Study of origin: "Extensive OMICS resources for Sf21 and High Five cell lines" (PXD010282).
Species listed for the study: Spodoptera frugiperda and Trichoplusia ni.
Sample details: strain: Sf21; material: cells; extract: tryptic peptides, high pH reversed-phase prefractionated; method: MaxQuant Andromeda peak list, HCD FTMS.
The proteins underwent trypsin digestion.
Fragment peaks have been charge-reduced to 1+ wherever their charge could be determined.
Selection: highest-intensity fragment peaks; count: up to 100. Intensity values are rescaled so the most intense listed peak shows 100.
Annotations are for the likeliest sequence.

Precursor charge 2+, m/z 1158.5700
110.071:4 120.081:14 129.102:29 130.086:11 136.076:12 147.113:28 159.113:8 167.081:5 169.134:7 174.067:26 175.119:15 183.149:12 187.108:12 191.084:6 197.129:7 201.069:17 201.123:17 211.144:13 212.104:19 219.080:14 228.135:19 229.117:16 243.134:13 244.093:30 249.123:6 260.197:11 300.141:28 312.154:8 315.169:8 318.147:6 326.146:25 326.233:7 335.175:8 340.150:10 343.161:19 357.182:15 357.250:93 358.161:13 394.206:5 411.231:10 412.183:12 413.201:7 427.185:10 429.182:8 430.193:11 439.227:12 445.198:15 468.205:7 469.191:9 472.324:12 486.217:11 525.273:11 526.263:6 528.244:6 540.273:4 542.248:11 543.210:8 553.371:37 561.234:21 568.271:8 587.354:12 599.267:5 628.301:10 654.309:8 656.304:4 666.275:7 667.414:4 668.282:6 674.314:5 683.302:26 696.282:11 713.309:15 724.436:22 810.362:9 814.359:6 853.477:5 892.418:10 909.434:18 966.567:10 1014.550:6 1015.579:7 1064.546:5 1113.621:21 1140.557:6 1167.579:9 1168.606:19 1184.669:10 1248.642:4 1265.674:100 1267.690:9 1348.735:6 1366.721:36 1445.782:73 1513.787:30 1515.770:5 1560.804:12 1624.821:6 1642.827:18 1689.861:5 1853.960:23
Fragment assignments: y1 at 147.113, y2 at 260.197, y3 at 357.250, y5 at 553.371, y6 at 667.414, y7 at 724.436, y8 at 853.477, y9 at 966.567, y12 at 1265.674, y13 at 1366.721, y14 at 1513.787, y15 at 1642.827, b2 at 219.080, b3 at 318.147, b5 at 561.234, b6 at 674.314, y1-H2O at 129.102, y1-NH3 at 130.086, y12-NH3 at 1248.642, y15-H2O at 1624.821, b2-H2O at 201.069, b3-H2O at 300.141, b4-NH3 at 429.182, b6-H2O at 656.304, a2 at 191.084, internal-DLE-H2O at 340.150, internal-VQD at 343.161, internal-DLE at 358.161, internal-PSDL at 413.201, internal-SVQD at 430.193, internal-QDLE at 486.217, internal-PSDLE at 542.248, internal-PSDLEG at 599.267, Imm-F at 120.081
Call: MSVQDLEFTPSDLEGNPVPLK (99%)
Modifications: none; Molecular formula: C102H162N24O35S; Precursor error: -4.3 ppm; Explained intensity: 45%; Bond coverage: 15 of 20; Protein: SFRICE_000812 (LOC118262944, A0A2H1VHQ7); Residues: 211-231; Neutral mass: 2315.125 Da; Cleavage: one end was not made by the enzyme